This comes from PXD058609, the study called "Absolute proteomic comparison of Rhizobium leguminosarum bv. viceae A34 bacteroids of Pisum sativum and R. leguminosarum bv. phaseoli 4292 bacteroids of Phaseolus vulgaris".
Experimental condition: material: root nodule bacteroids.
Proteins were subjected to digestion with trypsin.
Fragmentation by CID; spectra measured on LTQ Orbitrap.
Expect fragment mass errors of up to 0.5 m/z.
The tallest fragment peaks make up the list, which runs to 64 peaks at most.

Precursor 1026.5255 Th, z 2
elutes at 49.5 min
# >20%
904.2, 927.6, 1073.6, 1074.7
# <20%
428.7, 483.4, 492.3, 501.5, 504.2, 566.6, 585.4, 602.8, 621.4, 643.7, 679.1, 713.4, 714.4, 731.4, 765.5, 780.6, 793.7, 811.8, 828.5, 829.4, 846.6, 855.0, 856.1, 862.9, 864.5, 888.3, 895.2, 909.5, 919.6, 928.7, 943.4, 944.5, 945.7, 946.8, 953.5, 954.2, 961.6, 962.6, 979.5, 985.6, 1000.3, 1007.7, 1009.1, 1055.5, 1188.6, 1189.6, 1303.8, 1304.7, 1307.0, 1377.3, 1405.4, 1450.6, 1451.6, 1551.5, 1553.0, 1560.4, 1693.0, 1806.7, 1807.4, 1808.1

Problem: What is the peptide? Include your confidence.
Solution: ITNTATFDDPKVKEMDVK [99%]

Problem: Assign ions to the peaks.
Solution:
- 492.3: y4+
- 621.4: y5+
- 1073.6: y9+
- 1188.6: y10+
- 1450.6: y12+
- 919.6: y16++
- 501.5: b5+
- 864.5: b8+
- 979.5: b9+
- 1806.7: b16+
- 904.2: b16++
- 953.5: b17++
- 1055.5: y9-H2O+
- 483.4: b5-H2O+
- 585.4: b6-NH3+
- 962.6: b9-NH3+
- 944.5: b17-H2O++
- 731.4: b7-H2O+ or y6-H2O+
- 846.6: b15++ or b8-H2O+
- 1303.8: y11+ or b12+
- 1074.7: y9+ isotope
- 1189.6: y10+ isotope
- 1451.6: y12+ isotope

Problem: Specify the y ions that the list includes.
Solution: y4, y5, y9, y10, y12 and y16.

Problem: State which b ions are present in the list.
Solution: b5, b8, b9, b16 and b17.